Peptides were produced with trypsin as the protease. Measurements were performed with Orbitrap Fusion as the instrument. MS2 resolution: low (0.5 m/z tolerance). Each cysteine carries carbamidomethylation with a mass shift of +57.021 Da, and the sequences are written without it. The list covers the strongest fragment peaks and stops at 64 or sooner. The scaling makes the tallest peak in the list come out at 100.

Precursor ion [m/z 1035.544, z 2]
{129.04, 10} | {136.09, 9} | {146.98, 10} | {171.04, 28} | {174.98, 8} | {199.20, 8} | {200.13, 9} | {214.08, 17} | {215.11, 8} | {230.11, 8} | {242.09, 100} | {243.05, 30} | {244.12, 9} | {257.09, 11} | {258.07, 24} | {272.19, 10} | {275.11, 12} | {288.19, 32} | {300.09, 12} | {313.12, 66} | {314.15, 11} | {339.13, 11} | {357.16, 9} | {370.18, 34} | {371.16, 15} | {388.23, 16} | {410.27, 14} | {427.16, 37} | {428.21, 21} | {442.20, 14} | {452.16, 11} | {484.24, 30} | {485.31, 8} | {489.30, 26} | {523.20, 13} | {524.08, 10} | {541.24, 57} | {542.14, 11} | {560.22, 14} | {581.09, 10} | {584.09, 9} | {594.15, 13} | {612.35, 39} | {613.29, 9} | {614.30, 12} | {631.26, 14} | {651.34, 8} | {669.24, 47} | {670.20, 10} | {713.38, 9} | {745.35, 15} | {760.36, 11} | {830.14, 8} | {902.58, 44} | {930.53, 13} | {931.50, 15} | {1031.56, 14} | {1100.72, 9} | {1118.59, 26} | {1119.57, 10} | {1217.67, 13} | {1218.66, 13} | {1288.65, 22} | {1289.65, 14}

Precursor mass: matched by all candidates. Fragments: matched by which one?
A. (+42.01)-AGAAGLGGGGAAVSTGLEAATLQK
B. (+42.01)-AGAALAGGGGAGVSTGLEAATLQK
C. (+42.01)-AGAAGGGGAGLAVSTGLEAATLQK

C: (+42.01)-AGAAGGGGAGLAVSTGLEAATLQK.

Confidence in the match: 99%
Fragment assignments: y1 (146.98); y2 (275.11); y3 (388.23); y4 (489.30); y5 (560.22); y6 (631.26); y7 (760.36); y9 (930.53); y10 (1031.56); y11 (1118.59); y12 (1217.67); y13 (1288.65); b2 (171.04); b3 (242.09); b4 (313.12); b5 (370.18); b6 (427.16); b7 (484.24); b8 (541.24); b9 (612.35); b10 (669.24); y1-H2O (129.04); y2-H2O (257.09); y6-NH3 (614.30); b8-H2O (523.20); b9-H2O (594.15); b10-H2O (651.34); a3 (214.08); b7 M+1 (485.31); b8 M+1 (542.14); b9 M+1 (613.29); b10 M+1 (670.20); y11 M+1 (1119.57); y13 M+1 (1289.65)